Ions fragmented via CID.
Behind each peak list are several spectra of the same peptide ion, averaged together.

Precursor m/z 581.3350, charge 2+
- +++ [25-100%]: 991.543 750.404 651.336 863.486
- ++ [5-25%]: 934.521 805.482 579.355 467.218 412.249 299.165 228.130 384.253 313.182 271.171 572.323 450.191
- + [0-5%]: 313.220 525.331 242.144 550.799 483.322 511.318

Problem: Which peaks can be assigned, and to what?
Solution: 467.218 y3 +YER; 651.336 y5 +AL; 750.404 y6 +V; 863.486 y7 +L; 934.521 y8 +A; 991.543 y9 +G; 228.130 b3 +AVG; 299.165 b4 +A; 412.249 b5 +L; 511.318 b6 +V; 450.191 y3-NH3; 271.171 a4; 384.253 a5; 483.322 a6; 572.323 parent-H2O++; 242.144 int GAL

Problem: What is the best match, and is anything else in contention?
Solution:
  AVGALVALYER, probability 0.99